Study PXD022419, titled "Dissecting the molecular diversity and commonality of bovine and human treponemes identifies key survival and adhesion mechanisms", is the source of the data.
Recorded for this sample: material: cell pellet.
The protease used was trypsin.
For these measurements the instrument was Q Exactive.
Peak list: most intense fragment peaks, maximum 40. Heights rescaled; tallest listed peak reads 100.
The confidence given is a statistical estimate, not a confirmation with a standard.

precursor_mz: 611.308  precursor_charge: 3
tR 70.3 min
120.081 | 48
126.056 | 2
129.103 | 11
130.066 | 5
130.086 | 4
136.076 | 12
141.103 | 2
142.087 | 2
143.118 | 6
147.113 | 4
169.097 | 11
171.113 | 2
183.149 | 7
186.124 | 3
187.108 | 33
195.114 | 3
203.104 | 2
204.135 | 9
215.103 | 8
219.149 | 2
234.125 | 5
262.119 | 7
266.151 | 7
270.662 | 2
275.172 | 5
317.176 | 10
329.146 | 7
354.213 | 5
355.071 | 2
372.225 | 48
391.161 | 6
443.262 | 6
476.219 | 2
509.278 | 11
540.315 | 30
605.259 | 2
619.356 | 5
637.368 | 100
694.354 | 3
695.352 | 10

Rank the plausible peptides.
- DVNFEWGTFVPPAPAGK (99%)

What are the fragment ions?
* 120.081 = immonium F
* 129.103 = y1-H2O
* 130.086 = y1-NH3
* 141.103 = int(PA-CO)
* 147.113 = y1
* 169.097 = int(PA)
* 186.124 = y2-H2O
* 187.108 = a2
* 195.114 = int(PP)
* 204.135 = y2
* 215.103 = b2
* 234.125 = int(NF-CO)
* 262.119 = int(NF)
* 266.151 = int(PPA)
* 270.662 = y6(2+)
* 275.172 = y3
* 329.146 = b3
* 354.213 = y4-H2O
* 372.225 = y4
* 391.161 = int(NFE)
* 443.262 = y5
* 476.219 = b4
* 540.315 = y6
* 605.259 = b5
* 637.368 = y7